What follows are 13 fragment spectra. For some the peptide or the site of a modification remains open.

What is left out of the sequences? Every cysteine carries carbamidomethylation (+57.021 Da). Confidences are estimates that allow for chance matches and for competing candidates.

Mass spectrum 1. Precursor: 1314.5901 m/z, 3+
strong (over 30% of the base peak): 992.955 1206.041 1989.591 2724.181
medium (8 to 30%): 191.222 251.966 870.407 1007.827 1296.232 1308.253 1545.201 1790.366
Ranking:
#1 VVTGLDHEFSMPTDAGPSDIREQNVDGSDYTEQSSR isolated at M+2, 55%
#2 something else, 45%
Measured neutral mass: 3940.748 Da (M+2 peak)
Matched peaks: y7 at 870.407, y22(2+) at 1206.041, parent-NH3(3+) at 1308.253, y28(2+) at 1545.201, y25 at 2724.181

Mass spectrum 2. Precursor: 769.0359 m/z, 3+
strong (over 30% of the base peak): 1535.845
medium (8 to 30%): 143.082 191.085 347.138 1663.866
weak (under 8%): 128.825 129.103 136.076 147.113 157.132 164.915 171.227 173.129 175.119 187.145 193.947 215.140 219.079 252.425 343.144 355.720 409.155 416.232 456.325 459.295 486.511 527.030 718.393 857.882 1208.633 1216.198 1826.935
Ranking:
#1 SMQMYPMNIENQQLHQAIK isolated at M+1, 90%
Mods: none
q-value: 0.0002
From protein: Histone-lysine N-methyltransferase 2C-like (LOC113500809, A0A7E5W9Z4)
Protein's organism: Trichoplusia ni
Measured neutral mass: 2304.086 Da (M+1 peak)
Matched peaks: y1-H2O at 129.103, Y immonium at 136.076, y1 at 147.113, a2 at 191.085, b2 at 219.079, int PMN at 343.144, b3 at 347.138, y4 at 459.295, y12(2+) at 718.393, y10 at 1208.633, y14 at 1663.866, y15 at 1826.935

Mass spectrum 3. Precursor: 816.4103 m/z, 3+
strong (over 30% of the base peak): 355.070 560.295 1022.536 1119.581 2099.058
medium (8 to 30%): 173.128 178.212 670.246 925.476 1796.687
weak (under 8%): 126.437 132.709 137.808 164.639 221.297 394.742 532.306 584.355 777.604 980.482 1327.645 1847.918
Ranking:
#1 SLM[Oxidation]PTSRPAAQGNPPPEDQAPLR isolated at M+1, 55%
#2 something else, 45%
Measured neutral mass: 2446.209 Da (M+1 peak)
Matched peaks: a2 at 173.128, y10(2+) at 560.295, y5 at 584.355, y8 at 925.476, y9 at 1022.536, y10 at 1119.581, b13 at 1327.645, y20 at 2099.058

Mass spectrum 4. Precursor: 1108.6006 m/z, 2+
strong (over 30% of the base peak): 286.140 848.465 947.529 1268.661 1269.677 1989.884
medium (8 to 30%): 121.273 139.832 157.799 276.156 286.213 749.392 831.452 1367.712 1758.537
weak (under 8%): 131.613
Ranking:
#1 DLGIVNHVVPQNVANNAALEK isolated at M+1, 90%
Mods: none
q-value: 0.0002
From protein: Enoyl-CoA hydratase domain-containing protein 2, mitochondrial (LOC113508097, A0A7E5X363)
Protein's organism: Trichoplusia ni
Measured neutral mass: 2215.187 Da (M+1 peak)
Matched peaks: y2 at 276.156, b3 at 286.140, b7 at 749.392, b8 at 848.465, b9 at 947.529, y12 at 1268.661, b12-NH3 at 1269.677, y13 at 1367.712

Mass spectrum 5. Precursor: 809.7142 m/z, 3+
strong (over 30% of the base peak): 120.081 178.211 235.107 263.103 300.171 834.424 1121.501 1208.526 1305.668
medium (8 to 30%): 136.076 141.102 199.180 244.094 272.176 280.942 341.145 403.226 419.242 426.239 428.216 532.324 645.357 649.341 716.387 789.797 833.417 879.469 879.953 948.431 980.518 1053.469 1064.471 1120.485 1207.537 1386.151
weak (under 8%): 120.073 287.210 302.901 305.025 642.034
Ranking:
#1 ALNEIDAGICEEMTYAEIQQK isolated at M+1, 90%
Mods: only the fixed ones
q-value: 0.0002
Measured neutral mass: 2426.121 Da (M+1 peak)
Matched peaks: Y immonium at 136.076, y3 at 403.226, b4 at 428.216, y5 at 645.357, y6 at 716.387, y7 at 879.469, y8 at 980.518, y18(2+) at 1064.471, y19(2+) at 1121.501

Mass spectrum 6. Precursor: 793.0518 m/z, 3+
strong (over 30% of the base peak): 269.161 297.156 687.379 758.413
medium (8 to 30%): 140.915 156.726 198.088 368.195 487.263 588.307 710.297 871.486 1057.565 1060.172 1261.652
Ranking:
#1 [Carbamyl]-GPVAGYEAEAQGFGELAVTPQSR, 40%
#2 something else, 60%
Measured neutral mass: 2376.134 Da
Matched peaks: b2 at 198.088, a3 at 269.161, b3 at 297.156, b4 at 368.195, y4 at 487.263, y5 at 588.307, y6 at 687.379, y7 at 758.413, y10 at 1057.565, y12 at 1261.652

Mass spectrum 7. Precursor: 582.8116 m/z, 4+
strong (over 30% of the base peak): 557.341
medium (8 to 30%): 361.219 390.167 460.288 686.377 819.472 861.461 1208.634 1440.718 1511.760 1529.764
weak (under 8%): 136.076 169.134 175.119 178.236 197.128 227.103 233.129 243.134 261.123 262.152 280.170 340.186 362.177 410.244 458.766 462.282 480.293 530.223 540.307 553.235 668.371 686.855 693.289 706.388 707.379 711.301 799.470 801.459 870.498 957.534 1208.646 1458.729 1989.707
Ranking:
#1 KHTLPELPYEYSALEPVVSR, 99%
Mods: none
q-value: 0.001
From protein: Superoxide dismutase (LOC113508859, A0A7E5X3N0)
Protein's organism: Trichoplusia ni
Measured neutral mass: 2327.217 Da
Matched peaks: Y immonium at 136.076, int PV-CO at 169.134, y1 at 175.119, int PV at 197.128, int PE at 227.103, int PY-CO at 233.129, int EL at 243.134, int PY at 261.123, y2 at 262.152, b5-H2O(2+) at 280.170, int LPE at 340.186, y3 at 361.219, int PYE at 390.167, b7(2+) at 410.244, b8(2+) at 458.766, y4 at 460.288, b4-H2O at 462.282, b4 at 480.293, y5 at 557.341, y6-H2O at 668.371, y6 at 686.377, b6 at 706.388, int PYEYSA at 711.301, y7 at 799.470, b7-H2O at 801.459, b7 at 819.472, y8 at 870.498, y9 at 957.534, b10 at 1208.634, b12-H2O at 1440.718, b12 at 1458.729, b13-H2O at 1511.760, b13 at 1529.764

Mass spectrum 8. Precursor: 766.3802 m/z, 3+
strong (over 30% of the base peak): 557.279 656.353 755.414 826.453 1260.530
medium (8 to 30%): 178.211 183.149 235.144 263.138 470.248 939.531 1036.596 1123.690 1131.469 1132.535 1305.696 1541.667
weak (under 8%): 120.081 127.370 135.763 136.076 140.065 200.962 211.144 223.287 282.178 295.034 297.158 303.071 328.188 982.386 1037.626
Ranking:
#1 VYIWHMN[Deamidated]GEEPIAVVSGHTR isolated at M+1, 90%
Mods: deamidation on N7
From protein: WD repeat-containing protein 26 (LOC113497806, A0A7E5VZ16)
Protein's organism: Trichoplusia ni
Measured neutral mass: 2296.119 Da (M+1 peak)
Matched peaks: Y immonium at 136.076, int PI-CO at 183.149, int PI at 211.144, a2 at 235.144, b2 at 263.138, int PIA at 282.178, y4 at 470.248, y5 at 557.279, y6 at 656.353, y7 at 755.414, y8 at 826.453, y9 at 939.531, y10 at 1036.596, b10 at 1260.530

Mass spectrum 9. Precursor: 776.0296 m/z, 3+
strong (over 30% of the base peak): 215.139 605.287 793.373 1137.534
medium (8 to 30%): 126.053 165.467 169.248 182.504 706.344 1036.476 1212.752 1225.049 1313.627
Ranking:
#1 ELLDESSQQSATSGVSTASDQGK isolated at M+1, 60%
#2 something else, 40%
Measured neutral mass: 2325.067 Da (M+1 peak)
Matched peaks: a2 at 215.139, y6 at 605.287, y7 at 706.344, y8 at 793.373, y11 at 1036.476, y12 at 1137.534

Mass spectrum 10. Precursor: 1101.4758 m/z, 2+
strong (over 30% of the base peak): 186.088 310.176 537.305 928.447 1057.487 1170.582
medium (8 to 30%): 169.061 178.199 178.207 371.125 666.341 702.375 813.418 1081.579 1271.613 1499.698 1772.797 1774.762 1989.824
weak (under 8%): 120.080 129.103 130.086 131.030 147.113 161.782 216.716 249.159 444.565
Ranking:
#1 GQEN[Deamidated]GSENNTIEDFENIYK, 90%
Mods: deamidation on N4
From protein: Kinesin-like protein KIF20B isoform X1 (LOC113499871, A0A7E5W7P1)
Protein's organism: Trichoplusia ni
Measured neutral mass: 2200.937 Da
Matched peaks: F immonium at 120.080, y1-H2O at 129.103, y1-NH3 at 130.086, y1 at 147.113, b2-NH3 at 169.061, b2 at 186.088, y2 at 310.176, y4 at 537.305, y5 at 666.341, y6 at 813.418, y7 at 928.447, y8 at 1057.487, y9 at 1170.582, y10 at 1271.613, y12 at 1499.698, y15 at 1772.797

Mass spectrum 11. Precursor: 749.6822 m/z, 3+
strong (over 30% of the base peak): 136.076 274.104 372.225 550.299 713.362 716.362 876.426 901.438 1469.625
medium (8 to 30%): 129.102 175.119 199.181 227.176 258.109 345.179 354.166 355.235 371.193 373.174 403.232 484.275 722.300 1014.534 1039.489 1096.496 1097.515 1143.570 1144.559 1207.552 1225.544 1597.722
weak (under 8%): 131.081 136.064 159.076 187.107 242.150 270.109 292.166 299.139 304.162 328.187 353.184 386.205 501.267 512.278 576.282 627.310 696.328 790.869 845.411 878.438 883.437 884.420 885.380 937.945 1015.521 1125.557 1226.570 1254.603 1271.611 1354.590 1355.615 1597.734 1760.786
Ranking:
#1 TGDVLYKDEEGYYYFVER isolated at M+1, 99%
Mods: none
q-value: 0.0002
From protein: Luciferin 4-monooxygenase-like (LOC113493425, A0A7E5VFZ4)
Protein's organism: Trichoplusia ni
Measured neutral mass: 2246.025 Da (M+1 peak)
Matched peaks: a2 at 131.081, Y immonium at 136.076, b2 at 159.076, y1 at 175.119, b3 at 274.104, int YK at 292.166, y2 at 304.162, int DVL at 328.187, a4 at 345.179, b4 at 373.174, y3-NH3 at 386.205, y3 at 403.232, y4 at 550.299, y5-NH3 at 696.328, y5 at 713.362, y6 at 876.426, y7 at 1039.489, b11 at 1207.552, y9 at 1225.544, y10 at 1354.590, y11 at 1469.625, y12 at 1597.722, y13 at 1760.786

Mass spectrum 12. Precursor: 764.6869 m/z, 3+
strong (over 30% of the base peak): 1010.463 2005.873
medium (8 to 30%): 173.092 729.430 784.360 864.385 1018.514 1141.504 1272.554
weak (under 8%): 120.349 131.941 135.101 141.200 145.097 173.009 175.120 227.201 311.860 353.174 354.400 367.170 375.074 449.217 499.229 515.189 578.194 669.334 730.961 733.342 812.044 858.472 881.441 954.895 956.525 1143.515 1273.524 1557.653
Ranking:
#1 TALPHDVFHMMPEDVTYMR isolated at M+2, 90%
Mods: none
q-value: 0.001
From protein: LOW QUALITY PROTEIN: patronin-like (LOC113493110, A0A7E5VEM0)
Protein's organism: Trichoplusia ni
Measured neutral mass: 2291.039 Da (M+2 peak)
Matched peaks: a2 at 145.097, b2 at 173.092, y1 at 175.120, int PHDV at 449.217, int HDVF at 499.229, y5 at 669.334, int PHDVFH at 733.342, y6 at 784.360, b8 at 881.441, y8 at 1010.463, b9 at 1018.514, y9 at 1141.504, y10 at 1272.554

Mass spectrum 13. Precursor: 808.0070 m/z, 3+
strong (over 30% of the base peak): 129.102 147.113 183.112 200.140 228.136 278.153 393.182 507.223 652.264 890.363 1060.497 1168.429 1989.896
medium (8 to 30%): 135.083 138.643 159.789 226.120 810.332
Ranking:
#1 QVAENNHNLGIDCM[Oxidation]GTGSN[Deamidated]DMK, 85%
#2 something else, 15%
Mods: oxidation on M14 and deamidation on N19
From protein: T-complex protein 1 subunit epsilon (LOC113504153, A0A7E5WP28)
Protein's organism: Trichoplusia ni
Measured neutral mass: 2420.999 Da
Matched peaks: y1-H2O at 129.102, y1 at 147.113, a2 at 200.140, b2 at 228.136, y2 at 278.153, y3 at 393.182, y6 at 652.264, y8 at 810.332, y11-CH4SO at 1168.429

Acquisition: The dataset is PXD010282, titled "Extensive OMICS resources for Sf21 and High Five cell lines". Species in the dataset: Spodoptera frugiperda and Trichoplusia ni. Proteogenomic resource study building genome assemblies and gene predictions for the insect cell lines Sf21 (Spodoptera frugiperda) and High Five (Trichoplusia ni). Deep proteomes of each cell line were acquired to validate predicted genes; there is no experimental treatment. Digestion of the proteins employed trypsin. Fragment m/z values are singly charged equivalents where a charge could be assigned, and as recorded otherwise.